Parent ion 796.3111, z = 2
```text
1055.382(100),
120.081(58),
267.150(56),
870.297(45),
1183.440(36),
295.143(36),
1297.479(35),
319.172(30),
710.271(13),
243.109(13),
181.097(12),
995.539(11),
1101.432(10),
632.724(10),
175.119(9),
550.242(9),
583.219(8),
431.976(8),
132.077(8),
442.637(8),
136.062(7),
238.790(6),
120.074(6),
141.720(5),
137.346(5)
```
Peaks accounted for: 1055.38 y9, 120.08 Imm-F, 267.15 a2, 870.30 y7, 1183.44 y10, 295.14 b2, 1297.48 y11, 319.17 y3, 710.27 y6, 243.11 int(NQ), 175.12 y1, 550.24 y5, 583.22 y10-H2O++
Sequences that fit:
* FFNQGQC[Carbamidomethyl]C[Carbamidomethyl]C[Carbamidomethyl]AGSR: near certain, 99%
PTMs: carbamidomethylation on C7, carbamidomethylation on C8 and carbamidomethylation on C9
Elemental formula: C63H94N22O21S3
Mass error: -3.1 ppm
Explained intensity: 82%
Backbone bonds with an ion: 8 of 12
Protein: Aldehyde dehydrogenase, mitochondrial (ALDH2, P05091)
Position in protein: 312-324
Species: Homo sapiens
Residues whose order the peaks leave open: G5-Q6, C9-A10, G11-S12

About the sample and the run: Species: Homo sapiens. Fragmentation | HCD.